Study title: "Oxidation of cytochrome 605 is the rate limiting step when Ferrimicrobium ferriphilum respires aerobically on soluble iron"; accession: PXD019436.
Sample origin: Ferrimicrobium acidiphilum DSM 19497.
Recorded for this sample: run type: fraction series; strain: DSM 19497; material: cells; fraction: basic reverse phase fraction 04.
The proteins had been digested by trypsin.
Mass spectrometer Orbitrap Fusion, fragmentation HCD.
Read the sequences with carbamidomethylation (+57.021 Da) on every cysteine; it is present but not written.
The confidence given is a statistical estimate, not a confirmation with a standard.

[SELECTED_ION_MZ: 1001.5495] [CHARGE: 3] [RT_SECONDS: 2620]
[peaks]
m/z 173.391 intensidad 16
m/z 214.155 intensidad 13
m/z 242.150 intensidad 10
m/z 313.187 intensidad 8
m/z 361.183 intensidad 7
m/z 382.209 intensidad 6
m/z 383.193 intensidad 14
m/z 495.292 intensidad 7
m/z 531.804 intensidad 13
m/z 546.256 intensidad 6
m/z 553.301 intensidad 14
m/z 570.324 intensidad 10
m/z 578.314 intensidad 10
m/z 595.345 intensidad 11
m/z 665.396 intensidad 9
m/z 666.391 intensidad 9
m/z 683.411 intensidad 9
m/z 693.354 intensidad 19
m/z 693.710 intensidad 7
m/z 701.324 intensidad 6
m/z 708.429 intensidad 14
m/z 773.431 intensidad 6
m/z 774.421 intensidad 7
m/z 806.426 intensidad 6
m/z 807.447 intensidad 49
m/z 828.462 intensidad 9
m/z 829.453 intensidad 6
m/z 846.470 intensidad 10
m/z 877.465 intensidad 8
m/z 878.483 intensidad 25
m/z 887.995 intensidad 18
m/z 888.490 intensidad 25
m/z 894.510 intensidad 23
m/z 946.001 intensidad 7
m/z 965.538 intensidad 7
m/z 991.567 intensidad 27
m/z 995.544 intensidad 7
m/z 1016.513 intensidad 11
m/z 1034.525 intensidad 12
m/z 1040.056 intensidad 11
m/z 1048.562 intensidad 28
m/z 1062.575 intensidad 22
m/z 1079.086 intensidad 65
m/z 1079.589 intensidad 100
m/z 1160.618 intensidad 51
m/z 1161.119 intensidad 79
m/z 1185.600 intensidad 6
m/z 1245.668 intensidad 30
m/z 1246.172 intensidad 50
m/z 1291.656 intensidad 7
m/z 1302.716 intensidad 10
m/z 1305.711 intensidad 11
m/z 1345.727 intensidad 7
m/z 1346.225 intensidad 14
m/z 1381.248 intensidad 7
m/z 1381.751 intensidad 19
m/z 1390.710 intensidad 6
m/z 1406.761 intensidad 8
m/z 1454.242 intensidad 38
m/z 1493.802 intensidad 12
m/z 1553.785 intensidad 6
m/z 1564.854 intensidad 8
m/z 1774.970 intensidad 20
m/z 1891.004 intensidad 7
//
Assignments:
  1079.589 y(21)++ isotope
  1161.119 y(22)++ isotope
  1079.086 y(21)++
  1160.618 y(22)++
  1246.172 y(24)++ isotope
  807.447 y(7)
  1245.668 y(24)++
  991.567 y(9)
  878.483 y(8)
  888.490 y(17)++ isotope
  1774.970 y(17)
  1381.751 y(27)++ isotope
  887.995 y(17)++
  553.301 b(6)-NH3
  1346.225 y(26)++ isotope
  383.193 b(4)-NH3
  214.155 a(2)
  1493.802 y(14)
  846.470 b(8)
  242.150 b(2)
  570.324 b(6)
  665.396 b(7)-H2O
  828.462 b(8)-H2O
  683.411 b(7)
  313.187 b(3)
  1564.854 y(15)
  495.292 b(5)-H2O
  1381.248 y(27)++
  995.544 p-H2O+++
  1345.727 y(26)++
  361.183 y(3)
  829.453 b(8)-NH3
  382.209 b(4)-H2O
ID: QIASLGIYPAVDPLASTSNILAPHIVGER
Estimated confidence: 0.99
Lower-ranked matches: none found
Modifications: none
Elemental formula: C135H220N36O41
Precursor error: +1.0 ppm
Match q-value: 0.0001
Neutral mass: 3001.627 Da